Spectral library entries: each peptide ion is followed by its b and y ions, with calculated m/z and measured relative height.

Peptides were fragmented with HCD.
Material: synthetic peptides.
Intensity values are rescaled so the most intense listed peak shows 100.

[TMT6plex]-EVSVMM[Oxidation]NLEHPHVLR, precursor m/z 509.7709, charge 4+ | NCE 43
BEGIN PEAKS
1. 175.119 <40> "y(1)"
2. 262.669 <9> "y(4)++"
3. 288.203 <100> "y(2)"
4. 311.195 <8> "y(5)++"
5. 334.194 <6> "y(8)+++"
6. 359.213 <25> "b(1)"
7. 379.725 <4> "y(6)++"
8. 387.271 <14> "y(3)"
9. 458.281 <22> "b(2)"
10. 500.788 <1> "y(8)++"
11. 524.330 <14> "y(4)"
12. 545.313 <47> "b(3)"
13. 557.809 <1> "y(9)++"
14. 621.383 <50> "y(5)"
15. 644.382 <17> "b(4)"
16. 758.442 <11> "y(6)"
17. 887.485 <6> "y(7)"
18. 1000.569 <2> "y(8)"
END PEAKS

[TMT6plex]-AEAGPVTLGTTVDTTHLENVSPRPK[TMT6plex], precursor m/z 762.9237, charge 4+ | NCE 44
BEGIN PEAKS
1. 301.207 <11> "b(1)"
2. 376.276 <12> "y(1)"
3. 430.250 <27> "b(2)"
4. 456.795 <1> "y(6)++"
5. 473.328 <27> "y(2)"
6. 501.287 <23> "b(3)"
7. 513.817 <3> "y(7)++"
8. 558.308 <100> "b(4)"
9. 578.338 <6> "y(8)++"
10. 634.880 <6> "y(9)++"
11. 655.361 <9> "b(5)"
12. 703.409 <6> "y(10)++"
13. 753.933 <2> "y(11)++"
14. 754.430 <27> "b(6)"
15. 804.457 <2> "y(12)++"
16. 813.514 <7> "y(5)"
17. 855.477 <17> "b(7)"
18. 911.505 <2> "y(14)++"
19. 912.583 <3> "y(6)"
20. 968.561 <2> "b(8)"
21. 1025.583 <2> "b(9)"
22. 1026.626 <10> "y(7)"
23. 1155.668 <11> "y(8)"
24. 1268.752 <9> "y(9)"
25. 1405.811 <4> "y(10)"
END PEAKS

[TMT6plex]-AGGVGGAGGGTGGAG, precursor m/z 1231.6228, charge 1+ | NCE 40
BEGIN PEAKS
1. 147.076 <2> "y(2)"
2. 204.098 <1> "y(3)"
3. 261.119 <3> "y(4)"
4. 301.207 <41> "b(1)"
5. 358.229 <33> "b(2)"
6. 362.167 <1> "y(5)"
7. 415.250 <100> "b(3)"
8. 514.319 <33> "b(4)"
9. 571.340 <36> "b(5)"
10. 628.362 <44> "b(6)"
11. 699.399 <15> "b(7)"
12. 756.420 <13> "b(8)"
13. 813.442 <10> "b(9)"
14. 870.463 <7> "b(10)"
15. 971.511 <2> "b(11)"
16. 1028.532 <2> "b(12)"
17. 1085.554 <2> "b(13)"
END PEAKS

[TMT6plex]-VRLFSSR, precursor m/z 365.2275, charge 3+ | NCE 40
BEGIN PEAKS
1. 175.119 <100> "y(1)"
2. 243.174 <47> "b(2)++"
3. 262.151 <26> "y(2)"
4. 299.716 <6> "b(3)++"
5. 329.239 <60> "b(1)"
6. 349.183 <90> "y(3)"
7. 373.250 <5> "b(4)++"
8. 383.222 <8> "y(6)++"
9. 416.766 <5> "b(5)++"
10. 485.340 <1> "b(2)"
11. 496.251 <74> "y(4)"
12. 609.336 <43> "y(5)"
13. 765.437 <2> "y(6)"
END PEAKS

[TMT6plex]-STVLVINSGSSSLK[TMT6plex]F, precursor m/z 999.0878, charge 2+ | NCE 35
BEGIN PEAKS
1. 317.202 <22> "b(1)"
2. 418.250 <49> "b(2)"
3. 517.318 <82> "b(3)"
4. 523.344 <34> "y(2)"
5. 630.402 <100> "b(4)"
6. 636.428 <11> "y(3)"
7. 723.460 <11> "y(4)"
8. 729.471 <78> "b(5)"
9. 790.466 <4> "y(13)++"
10. 810.492 <10> "y(5)"
11. 842.555 <24> "b(6)"
12. 897.524 <8> "y(6)"
13. 916.548 <8> "b(14)++"
14. 954.546 <13> "y(7)"
15. 956.598 <10> "b(7)"
16. 1041.578 <13> "y(8)"
17. 1043.630 <7> "b(8)"
18. 1100.651 <2> "b(9)"
19. 1155.621 <27> "y(9)"
20. 1268.705 <24> "y(10)"
21. 1367.773 <12> "y(11)"
22. 1480.857 <6> "y(12)"
END PEAKS

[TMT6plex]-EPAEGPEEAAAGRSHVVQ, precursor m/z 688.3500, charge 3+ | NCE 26
BEGIN PEAKS
1. 147.076 <37> "y(1)"
2. 246.145 <54> "y(2)"
3. 345.213 <6> "y(3)"
4. 359.213 <12> "b(1)"
5. 391.717 <4> "y(7)++"
6. 427.236 <4> "y(8)++"
7. 462.754 <8> "y(9)++"
8. 482.272 <4> "y(4)"
9. 498.273 <10> "y(10)++"
10. 527.303 <13> "b(3)"
11. 562.794 <10> "y(11)++"
12. 569.304 <4> "y(5)"
13. 656.345 <31> "b(4)"
14. 675.842 <8> "y(13)++"
15. 704.352 <10> "y(14)++"
16. 713.367 <29> "b(5)"
17. 747.873 <12> "b(13)++"
18. 782.427 <27> "y(7)"
19. 791.389 <12> "b(14)++"
20. 852.919 <12> "y(17)++"
21. 853.464 <31> "y(8)"
22. 859.918 <73> "b(15)++"
23. 909.453 <100> "b(16)++"
24. 924.501 <25> "y(9)"
25. 939.462 <10> "b(7)"
26. 958.987 <38> "b(17)++"
27. 995.538 <10> "y(10)"
28. 1068.505 <8> "b(8)"
29. 1124.581 <4> "y(11)"
30. 1139.542 <4> "b(9)"
END PEAKS

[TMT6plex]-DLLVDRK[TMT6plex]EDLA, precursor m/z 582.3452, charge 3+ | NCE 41
BEGIN PEAKS
1. 203.139 <5> "y(2)"
2. 345.197 <69> "b(1)"
3. 458.281 <76> "b(2)"
4. 471.285 <13> "b(6)++"
5. 480.787 <53> "y(6)++"
6. 571.365 <100> "b(3)"
7. 587.835 <5> "y(8)++"
8. 644.377 <9> "y(9)++"
9. 670.434 <20> "b(4)"
10. 700.919 <35> "y(10)++"
11. 785.461 <49> "b(5)"
12. 804.466 <13> "y(5)"
13. 941.562 <5> "b(6)"
END PEAKS

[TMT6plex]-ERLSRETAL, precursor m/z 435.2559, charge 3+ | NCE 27
BEGIN PEAKS
1. 132.102 <100> "y(1)"
2. 203.139 <22> "y(2)"
3. 258.161 <64> "b(2)++"
4. 314.703 <4> "b(3)++"
5. 359.213 <14> "b(1)"
6. 473.277 <28> "y(8)++"
7. 500.790 <6> "b(6)++"
8. 586.833 <8> "b(8)++"
9. 589.330 <4> "y(5)"
10. 676.362 <8> "y(6)"
11. 789.446 <16> "y(7)"
END PEAKS

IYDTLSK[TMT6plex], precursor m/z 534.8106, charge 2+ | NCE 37
BEGIN PEAKS
1. 277.155 <21> "b(2)"
2. 376.276 <39> "y(1)"
3. 392.182 <12> "b(3)"
4. 463.308 <100> "y(2)"
5. 576.392 <34> "y(3)"
6. 677.440 <27> "y(4)"
7. 792.466 <48> "y(5)"
8. 955.530 <6> "y(6)"
END PEAKS

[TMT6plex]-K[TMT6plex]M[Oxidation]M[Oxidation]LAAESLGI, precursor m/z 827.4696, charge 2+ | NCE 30
BEGIN PEAKS
1. 132.102 <3> "y(1)"
2. 189.123 <14> "y(2)"
3. 302.207 <8> "y(3)"
4. 389.239 <5> "y(4)"
5. 518.282 <3> "y(5)"
6. 533.314 <23> "b(5)++"
7. 568.832 <18> "b(6)++"
8. 587.428 <6> "b(1)"
9. 633.354 <66> "b(7)++"
10. 676.870 <100> "b(8)++"
11. 733.412 <51> "b(9)++"
12. 761.922 <51> "b(10)++"
13. 773.440 <3> "y(8)"
14. 1065.620 <3> "b(5)"
15. 1136.657 <3> "b(6)"
16. 1265.700 <2> "b(7)"
END PEAKS

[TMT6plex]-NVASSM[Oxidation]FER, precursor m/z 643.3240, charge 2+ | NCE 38
BEGIN PEAKS
1. 175.119 <100> "y(1)"
2. 304.162 <7> "y(2)"
3. 344.213 <62> "b(1)"
4. 443.282 <38> "b(2)"
5. 451.230 <11> "y(3)"
6. 514.319 <33> "b(3)"
7. 601.351 <26> "b(4)"
8. 688.383 <26> "b(5)"
9. 835.418 <10> "b(6)"
10. 843.367 <4> "y(7)"
11. 942.435 <2> "y(8)"
12. 982.487 <2> "b(7)"
13. 1111.529 <3> "b(8)"
END PEAKS

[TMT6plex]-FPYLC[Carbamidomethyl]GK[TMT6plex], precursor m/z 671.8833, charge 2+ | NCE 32
BEGIN PEAKS
1. 376.276 <9> "y(1)"
2. 377.239 <69> "b(1)"
3. 433.297 <9> "y(2)"
4. 474.291 <3> "b(2)"
5. 483.768 <13> "y(6)++"
6. 593.328 <24> "y(3)"
7. 637.355 <5> "b(3)"
8. 706.412 <14> "y(4)"
9. 750.439 <5> "b(4)"
10. 869.475 <8> "y(5)"
11. 910.469 <2> "b(5)"
12. 966.528 <100> "y(6)"
END PEAKS

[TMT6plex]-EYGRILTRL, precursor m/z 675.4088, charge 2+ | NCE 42
BEGIN PEAKS
1. 132.102 <6> "y(1)"
2. 288.203 <14> "y(2)"
3. 359.213 <100> "b(1)"
4. 368.203 <39> "b(4)++"
5. 386.264 <6> "y(6)++"
6. 389.251 <22> "y(3)"
7. 424.745 <6> "b(5)++"
8. 481.287 <17> "b(6)++"
9. 496.306 <44> "y(8)++"
10. 502.335 <39> "y(4)"
11. 522.276 <36> "b(2)"
12. 531.811 <25> "b(7)++"
13. 579.298 <17> "b(3)"
14. 609.861 <92> "b(8)++"
15. 615.419 <25> "y(5)"
16. 735.399 <14> "b(4)"
17. 991.605 <11> "y(8)"
END PEAKS